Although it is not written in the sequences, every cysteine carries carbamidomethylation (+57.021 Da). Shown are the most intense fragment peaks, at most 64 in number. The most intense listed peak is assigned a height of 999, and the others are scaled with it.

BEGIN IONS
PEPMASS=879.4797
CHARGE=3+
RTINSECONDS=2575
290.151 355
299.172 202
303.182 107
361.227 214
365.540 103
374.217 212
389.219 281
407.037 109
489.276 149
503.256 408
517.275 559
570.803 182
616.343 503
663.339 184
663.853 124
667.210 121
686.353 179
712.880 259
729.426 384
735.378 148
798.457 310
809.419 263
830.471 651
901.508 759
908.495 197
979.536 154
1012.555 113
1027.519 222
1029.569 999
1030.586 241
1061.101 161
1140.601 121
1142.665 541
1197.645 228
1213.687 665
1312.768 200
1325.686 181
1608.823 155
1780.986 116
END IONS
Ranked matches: {"FAAVQPAINNLGQVAIQATLLEAAGR": "fairly confident, 90%"}
Mods: none
Molecular formula: C117H194N34O35
Calculated mass: 2635.4446 Da
Error: -10.4 ppm
Matched intensity: 66%
Backbone bonds with an ion: 15 of 25
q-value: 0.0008
What each peak is: b3 (290.151), int AVQ (299.172), y3 (303.182), y4 (374.217), b4 (389.219), y5 (503.256), b5 (517.275), y6 (616.343), y7 (729.426), b8 (798.457), y8 (830.471), y9 (901.508), y10-NH3 (1012.555), y10 (1029.569), y11 (1142.665), y12 (1213.687), y13 (1312.768)

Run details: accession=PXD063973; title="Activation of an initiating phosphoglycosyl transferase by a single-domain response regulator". Taxon: Myxococcus xanthus DK 1622. Sample conditions: strain: DK1622 background; material: cells. The protease used was trypsin. MS/MS on Orbitrap Exploris 480, fragmentation by HCD.